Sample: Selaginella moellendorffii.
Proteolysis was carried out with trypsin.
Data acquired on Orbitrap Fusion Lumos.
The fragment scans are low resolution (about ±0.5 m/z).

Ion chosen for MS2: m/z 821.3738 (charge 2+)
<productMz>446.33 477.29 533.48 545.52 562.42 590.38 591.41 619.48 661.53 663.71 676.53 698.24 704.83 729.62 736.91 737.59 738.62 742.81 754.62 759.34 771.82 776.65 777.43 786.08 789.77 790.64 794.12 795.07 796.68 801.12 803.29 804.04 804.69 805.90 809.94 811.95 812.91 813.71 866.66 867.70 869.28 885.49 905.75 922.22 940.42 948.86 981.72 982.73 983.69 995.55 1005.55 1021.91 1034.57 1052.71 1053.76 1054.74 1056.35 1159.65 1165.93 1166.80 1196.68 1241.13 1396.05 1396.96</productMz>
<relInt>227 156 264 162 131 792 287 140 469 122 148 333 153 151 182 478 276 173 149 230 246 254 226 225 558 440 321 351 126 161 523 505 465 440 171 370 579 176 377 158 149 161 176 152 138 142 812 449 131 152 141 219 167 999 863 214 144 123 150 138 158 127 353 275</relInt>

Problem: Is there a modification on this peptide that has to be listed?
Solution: Yes, as follows: oxidation on M2.

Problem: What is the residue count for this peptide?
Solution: A total of 15 residues.

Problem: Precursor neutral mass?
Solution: The value is 1640.733 Da, the product of (m/z − 1.00728) and 2.

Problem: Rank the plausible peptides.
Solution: VM[Oxidation]DDLADEFGSGTLR (prob. 99%)

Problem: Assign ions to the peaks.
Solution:
  446.33 y4
  477.29 b4
  533.48 y5
  562.42 a5
  590.38 b5 or y6
  661.53 b6
  737.59 y7
  738.62 y7 isotope
  776.65 b7
  866.66 y8
  867.70 y8 isotope
  905.75 b8
  981.72 y9
  982.73 y9 isotope
  1034.57 b9-H2O
  1052.71 y10
  1165.93 y11
  1166.80 y11 isotope
  1196.68 b11
  1396.05 y13
  1396.96 y13 isotope

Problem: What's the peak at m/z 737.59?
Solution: Identity of m/z 737.59: y7 - the last 7 residues (FGSGTLR), charge 1+.